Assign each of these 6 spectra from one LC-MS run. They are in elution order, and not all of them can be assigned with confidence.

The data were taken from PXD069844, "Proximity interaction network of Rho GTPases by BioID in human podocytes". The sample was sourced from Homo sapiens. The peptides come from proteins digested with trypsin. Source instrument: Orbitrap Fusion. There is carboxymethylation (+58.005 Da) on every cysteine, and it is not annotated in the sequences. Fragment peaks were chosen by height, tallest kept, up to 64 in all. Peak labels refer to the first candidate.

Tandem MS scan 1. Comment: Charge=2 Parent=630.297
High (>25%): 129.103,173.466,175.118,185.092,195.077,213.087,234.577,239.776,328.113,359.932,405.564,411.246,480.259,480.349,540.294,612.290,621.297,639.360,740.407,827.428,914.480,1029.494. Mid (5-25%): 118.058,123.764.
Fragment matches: 175.118: y1+ +R; 411.246: y3+ +HV; 540.294: y4+ +E; 639.360: y5+ +V; 740.407: y6+ +T; 827.428: y7+ +S; 914.480: y8+ +S; 1029.494: y9+ +D; 213.087: b2-H2O+; 328.113: b3-H2O+; 621.297: precursor-H2O++
Assignment: ETDSSTVEHVR
Assignment confidence: 99%
Taxon: Homo sapiens

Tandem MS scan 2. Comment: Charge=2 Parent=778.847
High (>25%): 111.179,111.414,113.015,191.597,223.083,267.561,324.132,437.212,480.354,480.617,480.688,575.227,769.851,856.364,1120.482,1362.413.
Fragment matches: 856.364: y7+; 1120.482: y9+ +YT; 223.083: b2+ +[Formyl]-GH; 324.132: b3+ +T; 437.212: b4+ +L; 769.851: precursor-H2O++
Assignment: [Formyl]-GHTLYTSDYTNEK
Assignment confidence: 30%
Other contenders: other (70%)

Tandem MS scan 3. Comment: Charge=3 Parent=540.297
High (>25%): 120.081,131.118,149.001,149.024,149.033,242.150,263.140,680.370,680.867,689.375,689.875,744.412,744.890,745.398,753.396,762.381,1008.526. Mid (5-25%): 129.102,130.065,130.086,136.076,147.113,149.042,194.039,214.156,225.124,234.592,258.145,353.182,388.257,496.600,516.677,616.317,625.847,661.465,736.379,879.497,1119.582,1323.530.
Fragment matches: 147.113: y1+ +K; 388.257: y3+ +LQ; 263.140: y4++ +D[Cation:Na]; 879.497: y7+ +ILQ; 1008.526: y8+ +E; 689.375: y11++ +QLQ; 753.396: y12++ +Q; 242.150: b2+ +IQ; 129.102: y1-H2O+; 130.086: y1-NH3+; 258.145: y2-NH3+; 1119.582: y9-NH3+; 680.370: y11-H2O++; 680.867: y11-NH3++; 744.890: y12-NH3++; 225.124: b2-NH3+; 353.182: b3-NH3+; 214.156: a2+; 689.875: y11++ isotope; 745.398: y12-NH3++ isotope
Assignment: IQQLQEILQDLQK + a sodium ion in place of a proton (+21.982 Da) (site open)
Assignment confidence: 90%
Taxon: Homo sapiens

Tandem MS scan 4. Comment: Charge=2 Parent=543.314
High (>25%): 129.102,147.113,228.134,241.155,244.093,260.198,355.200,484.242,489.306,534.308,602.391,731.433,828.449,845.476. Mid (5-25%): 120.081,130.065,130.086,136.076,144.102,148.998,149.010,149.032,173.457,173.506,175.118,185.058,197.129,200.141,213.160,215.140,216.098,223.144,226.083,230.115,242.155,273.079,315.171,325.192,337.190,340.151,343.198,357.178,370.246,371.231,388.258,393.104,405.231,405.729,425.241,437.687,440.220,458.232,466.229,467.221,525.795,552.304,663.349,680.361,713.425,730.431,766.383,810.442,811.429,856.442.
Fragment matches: 147.113: y1+ +K; 260.198: y2+ +L; 388.258: y3+ +Q; 489.306: y4+ +T; 602.391: y5+ +L; 731.433: y6+ +E; 845.476: y7+ +N; 241.155: b2+ +[Formyl]-VL; 355.200: b3+ +N; 484.242: b4+ +E; 129.102: y1-H2O+; 130.086: y1-NH3+; 370.246: y3-H2O+; 371.231: y3-NH3+; 713.425: y6-H2O+; 828.449: y7-NH3+; 223.144: b2-H2O+; 337.190: b3-H2O+; 466.229: b4-H2O+; 680.361: b6-H2O+; 213.160: a2+; 534.308: precursor-H2O++; 197.129: internal LT-H2O; 200.141: internal LN-CO; 215.140: internal LT; 216.098: internal NE-CO; 226.083: internal NE-H2O; 228.134: internal LN; 230.115: internal TQ; 244.093: internal NE; 343.198: internal LTQ; 357.178: internal LNE
Assignment: [Formyl]-VLNELTQLK
Assignment confidence: 85%
Other contenders: other (15%)
Taxon: Homo sapiens

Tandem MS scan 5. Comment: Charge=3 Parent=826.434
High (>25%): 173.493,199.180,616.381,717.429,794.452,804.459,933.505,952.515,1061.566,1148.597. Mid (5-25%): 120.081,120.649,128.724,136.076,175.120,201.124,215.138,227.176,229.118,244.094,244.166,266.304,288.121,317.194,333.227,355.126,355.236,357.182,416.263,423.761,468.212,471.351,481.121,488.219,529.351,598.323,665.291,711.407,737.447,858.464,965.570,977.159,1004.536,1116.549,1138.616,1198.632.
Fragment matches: 175.120: y1+ +R; 317.194: y3+ +AA; 416.263: y4+ +V; 529.351: y5+ +L; 616.381: y6+ +S; 717.429: y7+ +T; 804.459: y8+ +S; 933.505: y9+ +E; 1004.536: y10+ +A; 1061.566: y11+ +G; 1148.597: y12+ +S; 227.176: b2+ +II; 355.236: b3+ +Q; 598.323: b6+ +N[Deamidated]GA; 711.407: b7+ +I; 199.180: a2+; 201.124: internal LS; 215.138: internal TL; 244.094: internal QN[Deamidated]; 288.121: internal AES; 120.081: Imm-F
Assignment: IIQN[Deamidated]GAIFQETLSGAESTSLVAAR
Assignment confidence: 95%
Taxon: Homo sapiens

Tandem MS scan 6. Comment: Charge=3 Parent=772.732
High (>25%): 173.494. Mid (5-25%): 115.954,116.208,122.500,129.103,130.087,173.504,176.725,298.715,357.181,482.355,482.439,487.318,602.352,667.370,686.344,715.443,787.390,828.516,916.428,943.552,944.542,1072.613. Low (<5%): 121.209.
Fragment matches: 487.318: y4+; 602.352: y5+ +D; 715.443: y6+ +L; 828.516: y7+ +L; 943.552: y8+ +D; 686.344: b6+; 787.390: b7+ +T; 916.428: b8+ +E; 129.103: y1-H2O+; 130.087: y1-NH3+; 357.181: internal LDQ
Assignment: KDDLDVTELTNEDLLDQLVK
Assignment confidence: 90%
Taxon: Homo sapiens